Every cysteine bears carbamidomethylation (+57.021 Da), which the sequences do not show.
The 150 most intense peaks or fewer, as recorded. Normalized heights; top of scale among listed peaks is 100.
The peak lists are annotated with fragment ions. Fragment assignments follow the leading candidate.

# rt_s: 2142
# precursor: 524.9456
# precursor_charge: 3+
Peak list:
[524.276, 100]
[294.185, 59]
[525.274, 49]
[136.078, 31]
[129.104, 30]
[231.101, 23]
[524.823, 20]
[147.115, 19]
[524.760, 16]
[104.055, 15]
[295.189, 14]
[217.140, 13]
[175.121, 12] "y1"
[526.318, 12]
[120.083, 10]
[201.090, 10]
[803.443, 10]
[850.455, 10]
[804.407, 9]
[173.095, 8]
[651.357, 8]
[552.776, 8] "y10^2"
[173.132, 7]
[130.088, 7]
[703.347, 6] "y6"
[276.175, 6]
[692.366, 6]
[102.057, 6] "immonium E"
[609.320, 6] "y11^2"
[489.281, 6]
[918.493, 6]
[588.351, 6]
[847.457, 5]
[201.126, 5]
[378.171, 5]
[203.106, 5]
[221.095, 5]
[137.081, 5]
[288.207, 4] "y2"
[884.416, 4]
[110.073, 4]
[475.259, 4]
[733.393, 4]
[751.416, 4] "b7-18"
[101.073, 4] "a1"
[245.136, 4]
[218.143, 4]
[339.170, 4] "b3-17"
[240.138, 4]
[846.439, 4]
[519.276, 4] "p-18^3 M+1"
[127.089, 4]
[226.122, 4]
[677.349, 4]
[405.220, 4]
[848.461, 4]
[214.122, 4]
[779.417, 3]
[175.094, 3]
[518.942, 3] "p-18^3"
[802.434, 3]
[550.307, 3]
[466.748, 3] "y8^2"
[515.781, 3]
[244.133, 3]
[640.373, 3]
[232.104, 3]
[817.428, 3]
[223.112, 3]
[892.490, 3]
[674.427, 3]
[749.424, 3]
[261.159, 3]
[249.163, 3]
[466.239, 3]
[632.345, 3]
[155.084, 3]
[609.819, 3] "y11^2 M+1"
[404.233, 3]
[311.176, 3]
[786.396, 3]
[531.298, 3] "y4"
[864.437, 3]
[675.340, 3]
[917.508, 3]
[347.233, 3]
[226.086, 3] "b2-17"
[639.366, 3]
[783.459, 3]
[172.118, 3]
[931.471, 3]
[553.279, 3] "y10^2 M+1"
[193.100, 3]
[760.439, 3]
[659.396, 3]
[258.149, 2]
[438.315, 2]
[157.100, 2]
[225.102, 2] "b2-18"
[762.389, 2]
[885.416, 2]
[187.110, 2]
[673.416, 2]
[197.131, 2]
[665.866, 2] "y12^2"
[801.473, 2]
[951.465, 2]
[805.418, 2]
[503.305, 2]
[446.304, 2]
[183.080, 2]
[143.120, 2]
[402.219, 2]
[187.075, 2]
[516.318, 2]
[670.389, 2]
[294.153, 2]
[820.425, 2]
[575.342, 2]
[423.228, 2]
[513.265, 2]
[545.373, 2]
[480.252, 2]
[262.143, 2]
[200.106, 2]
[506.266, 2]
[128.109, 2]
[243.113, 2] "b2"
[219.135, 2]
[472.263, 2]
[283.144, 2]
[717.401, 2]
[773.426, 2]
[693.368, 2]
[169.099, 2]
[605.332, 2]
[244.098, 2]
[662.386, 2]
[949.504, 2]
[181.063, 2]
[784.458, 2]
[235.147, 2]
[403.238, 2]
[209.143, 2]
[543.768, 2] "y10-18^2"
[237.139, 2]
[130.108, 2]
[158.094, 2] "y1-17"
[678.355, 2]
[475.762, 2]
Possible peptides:
1. QNLLGDKTGDNEIR [0.90]
Calculated mass: 1571.7903 Da | Explained intensity: 10% | Bond coverage: 8 of 13 | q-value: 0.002 | Measured neutral mass: 1571.815 Da
Likely interfering peptide: AEAQTFIDR/2 at m/z 525.77, with 201.09 [b2] | 403.24 [y3] | 550.31 [y4] | 651.36 [y5] | 779.42 [y6] | 850.46 [y7]

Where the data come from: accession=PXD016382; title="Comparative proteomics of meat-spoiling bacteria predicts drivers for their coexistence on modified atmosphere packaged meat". The sample: material: bacterial cells; medium: meat simulation medium; time: exponential growth phase. Digested with trypsin. Acquired on Q Exactive HF-X with HCD.